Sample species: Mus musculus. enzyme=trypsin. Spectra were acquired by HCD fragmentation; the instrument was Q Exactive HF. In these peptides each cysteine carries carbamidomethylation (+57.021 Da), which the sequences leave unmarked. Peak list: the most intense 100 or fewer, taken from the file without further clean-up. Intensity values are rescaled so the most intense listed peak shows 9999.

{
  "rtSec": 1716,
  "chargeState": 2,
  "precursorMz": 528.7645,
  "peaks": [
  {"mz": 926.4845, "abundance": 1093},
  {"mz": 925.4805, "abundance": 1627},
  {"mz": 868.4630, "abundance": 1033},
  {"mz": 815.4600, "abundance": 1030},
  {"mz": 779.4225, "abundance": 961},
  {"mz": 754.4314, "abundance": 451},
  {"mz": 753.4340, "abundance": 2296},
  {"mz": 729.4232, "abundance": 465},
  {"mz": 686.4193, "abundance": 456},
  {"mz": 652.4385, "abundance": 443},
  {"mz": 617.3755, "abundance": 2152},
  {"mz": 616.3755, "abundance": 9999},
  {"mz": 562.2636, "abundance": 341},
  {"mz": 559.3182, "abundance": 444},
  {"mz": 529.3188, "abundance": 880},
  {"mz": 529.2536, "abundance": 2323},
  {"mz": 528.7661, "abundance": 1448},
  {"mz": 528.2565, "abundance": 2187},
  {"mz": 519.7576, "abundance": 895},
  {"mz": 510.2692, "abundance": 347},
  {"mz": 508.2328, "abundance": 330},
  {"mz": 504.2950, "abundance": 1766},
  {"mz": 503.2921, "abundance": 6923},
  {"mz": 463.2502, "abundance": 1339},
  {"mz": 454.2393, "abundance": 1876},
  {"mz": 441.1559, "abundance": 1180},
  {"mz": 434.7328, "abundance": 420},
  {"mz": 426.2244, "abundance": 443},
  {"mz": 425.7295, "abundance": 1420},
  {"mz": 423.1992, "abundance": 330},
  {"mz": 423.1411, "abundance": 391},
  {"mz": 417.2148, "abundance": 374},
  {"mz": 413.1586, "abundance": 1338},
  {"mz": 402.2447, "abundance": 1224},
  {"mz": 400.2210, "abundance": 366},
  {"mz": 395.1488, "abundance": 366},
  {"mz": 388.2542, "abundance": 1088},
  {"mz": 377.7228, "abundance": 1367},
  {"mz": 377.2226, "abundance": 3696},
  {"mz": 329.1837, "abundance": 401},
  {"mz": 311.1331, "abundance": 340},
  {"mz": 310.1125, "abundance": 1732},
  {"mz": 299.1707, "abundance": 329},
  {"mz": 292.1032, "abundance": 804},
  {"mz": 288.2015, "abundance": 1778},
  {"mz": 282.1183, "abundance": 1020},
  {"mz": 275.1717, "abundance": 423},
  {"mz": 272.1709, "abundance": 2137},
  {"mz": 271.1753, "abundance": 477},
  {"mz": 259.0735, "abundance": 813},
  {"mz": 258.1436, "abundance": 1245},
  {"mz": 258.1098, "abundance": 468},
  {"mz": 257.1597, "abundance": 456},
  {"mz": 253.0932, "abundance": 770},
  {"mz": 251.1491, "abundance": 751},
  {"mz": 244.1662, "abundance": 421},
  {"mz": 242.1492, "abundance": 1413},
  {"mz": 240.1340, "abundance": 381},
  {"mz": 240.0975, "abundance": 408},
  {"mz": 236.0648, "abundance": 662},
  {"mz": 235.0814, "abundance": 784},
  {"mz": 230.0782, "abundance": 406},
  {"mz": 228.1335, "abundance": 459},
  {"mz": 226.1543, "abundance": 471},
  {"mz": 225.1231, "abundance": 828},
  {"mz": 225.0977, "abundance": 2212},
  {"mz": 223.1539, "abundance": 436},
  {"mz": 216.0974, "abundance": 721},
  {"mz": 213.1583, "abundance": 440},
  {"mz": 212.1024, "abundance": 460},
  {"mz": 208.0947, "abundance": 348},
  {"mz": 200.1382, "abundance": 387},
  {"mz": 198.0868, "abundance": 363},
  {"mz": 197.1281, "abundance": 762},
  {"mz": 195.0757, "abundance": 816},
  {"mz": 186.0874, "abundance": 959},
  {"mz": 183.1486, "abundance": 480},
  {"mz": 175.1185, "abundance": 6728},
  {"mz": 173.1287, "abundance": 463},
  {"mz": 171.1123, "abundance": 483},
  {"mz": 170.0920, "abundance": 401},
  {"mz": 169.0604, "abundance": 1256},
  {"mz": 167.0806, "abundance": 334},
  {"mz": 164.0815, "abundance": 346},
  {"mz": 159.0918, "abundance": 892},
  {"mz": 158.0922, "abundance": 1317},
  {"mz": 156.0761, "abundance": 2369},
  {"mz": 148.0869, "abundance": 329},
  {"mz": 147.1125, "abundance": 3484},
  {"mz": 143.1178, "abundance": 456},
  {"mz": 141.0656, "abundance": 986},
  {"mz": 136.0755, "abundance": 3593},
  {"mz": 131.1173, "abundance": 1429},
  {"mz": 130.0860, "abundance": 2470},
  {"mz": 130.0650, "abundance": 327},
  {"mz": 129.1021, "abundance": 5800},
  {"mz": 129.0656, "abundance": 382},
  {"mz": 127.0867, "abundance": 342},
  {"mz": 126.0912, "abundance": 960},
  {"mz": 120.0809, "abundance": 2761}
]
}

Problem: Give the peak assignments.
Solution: y1-NH3 158.0922, y1 175.1185, y2-NH3 271.1753, y2 288.2015, int GN[Deamidated]H 310.1125, int LTN 329.1837, y6++ 377.2226, y6++ 13C 377.7228, y3 402.2447, a4 413.1586, b4-H2O 423.1411, int GN[Deamidated]HL 423.1992, y7-H2O++ 425.7295, y7-NH3++ 426.2244, y7++ 434.7328, b4 441.1559, y8-H2O++ 454.2393, y8++ 463.2502, y4 503.2921, y4 13C 504.2950, precursor-H2O++ 519.7576, precursor++ 528.7661, y5 616.3755, y5 13C 617.3755, y6 753.4340, y6 13C 754.4314, y7 868.4630, y8 925.4805, y8 13C 926.4845

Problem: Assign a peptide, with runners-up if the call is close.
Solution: MGN[Deamidated]HLTNLR
Estimated probability: 99%

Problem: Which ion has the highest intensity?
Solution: The ion at m/z 616.3755 is y5, corresponding to the last 5 residues (LTNLR), charge 1+.

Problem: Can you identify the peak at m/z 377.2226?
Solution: m/z: 377.2226 | Ion: y6++ | Description: the last 6 residues (HLTNLR), charge 2+